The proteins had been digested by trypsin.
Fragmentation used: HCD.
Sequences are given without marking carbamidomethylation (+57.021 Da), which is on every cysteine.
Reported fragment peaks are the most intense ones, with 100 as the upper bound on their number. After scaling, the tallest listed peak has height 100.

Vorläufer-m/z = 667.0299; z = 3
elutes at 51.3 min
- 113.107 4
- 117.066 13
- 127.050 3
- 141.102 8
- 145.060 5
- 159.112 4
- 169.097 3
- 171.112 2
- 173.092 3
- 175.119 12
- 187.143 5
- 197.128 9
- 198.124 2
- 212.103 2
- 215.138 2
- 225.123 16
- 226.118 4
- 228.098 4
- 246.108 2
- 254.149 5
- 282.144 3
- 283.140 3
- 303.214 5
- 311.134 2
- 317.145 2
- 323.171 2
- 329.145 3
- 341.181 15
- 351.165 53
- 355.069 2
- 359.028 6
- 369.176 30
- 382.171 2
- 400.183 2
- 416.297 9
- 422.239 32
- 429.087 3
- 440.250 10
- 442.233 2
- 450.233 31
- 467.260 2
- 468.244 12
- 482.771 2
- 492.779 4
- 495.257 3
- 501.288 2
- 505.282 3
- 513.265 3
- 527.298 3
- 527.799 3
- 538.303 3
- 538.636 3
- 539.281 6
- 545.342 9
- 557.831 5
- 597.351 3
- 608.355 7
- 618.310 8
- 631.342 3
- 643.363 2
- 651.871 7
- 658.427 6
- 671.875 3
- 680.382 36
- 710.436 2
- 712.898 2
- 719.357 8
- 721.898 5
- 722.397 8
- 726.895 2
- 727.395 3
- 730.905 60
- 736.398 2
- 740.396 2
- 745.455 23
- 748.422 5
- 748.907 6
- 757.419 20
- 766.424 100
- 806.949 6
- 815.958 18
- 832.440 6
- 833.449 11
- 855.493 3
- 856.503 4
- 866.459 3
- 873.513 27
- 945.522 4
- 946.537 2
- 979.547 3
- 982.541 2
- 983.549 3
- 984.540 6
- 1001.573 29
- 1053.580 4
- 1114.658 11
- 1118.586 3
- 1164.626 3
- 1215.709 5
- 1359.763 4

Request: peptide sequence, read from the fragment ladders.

The 3+ precursor ion, m/z 667.0299, has neutral mass 1998.068 Da.

y ions in order from the C-terminus, measured from water plus a proton (19.018):
y1 175.119: +156.101 = R
y2 303.214: +128.095 = K
y3 416.297: +113.083 = L/I
y4 545.342: +129.045 = E
y5 658.427: +113.085 = L/I
y6 745.455: +87.028 = S
y7 873.513: +128.058 = Q
y8 1001.573: +128.060 = Q
y9 1114.658: +113.085 = L/I
y10 1215.709: +101.051 = T
y12 1359.763: +144.054 = a gap that may be G + S (this step gives no order)
Step from the last y ion to MH+: 639.31 = a gap that this step does not resolve

Beginning at a proton (1.007), read the b ions from the N-terminus:
b(n) 225.123: +224.116 = a gap that this step does not resolve
b(n) 282.144: +57.021 = G
b(n) 369.176: +87.032 = S
b(n) 468.244: +99.068 = V
b(n) 539.281: +71.037 = A

Joining the ladders at b 539.281 and y 1359.763: 101.04 = T

Together the steps give [224.116 Da]GSVAT[144.054 Da]TLQQSLELKR, with each open stretch written as its mass. L is written for L/I.

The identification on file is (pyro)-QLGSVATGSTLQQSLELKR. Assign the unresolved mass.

Gap 224.116 -> (pyro)-QL (224.116)
Gap 144.054 -> GS (144.053)
Whole peptide: calculated 1998.075 Da, measured 1998.068.

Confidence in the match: confident
Annotation: y1 175.12 | y2 303.21 | y3 416.30 | y4 545.34 | y5 658.43 | y6 745.46 | y7 873.51 | y8 1001.57 | y8²⁺ 501.29 | y9 1114.66 | y9²⁺ 557.83 | y10 1215.71 | y10²⁺ 608.36 | y11²⁺ 651.87 | y12 1359.76 | y12²⁺ 680.38 | y13²⁺ 730.91 | y14²⁺ 766.42 | y15²⁺ 815.96 | b2 225.12 | b3 282.14 | b4 369.18 | b5 468.24 | b6 539.28 | y8-NH3 984.54 | y8-NH3²⁺ 492.78 | y11-NH3²⁺ 643.36 | y12-NH3²⁺ 671.88 | y13-H2O²⁺ 721.90 | y13-NH3²⁺ 722.40 | y14-H2O²⁺ 757.42 | y15-H2O²⁺ 806.95 | b4-H2O 351.17 | b5-H2O 450.23 | a2 197.13 | a3 254.15 | a4 341.18 | a5 440.25 | int. GS-CO 117.07 | int. GS-H2O 127.05 | int. GS 145.06 | int. LG 171.11 | int. AT 173.09 | int. TL-CO 187.14 | int. TL 215.14 | int. TGS-H2O 228.10 | int. TGS 246.11 | int. ATGS 317.15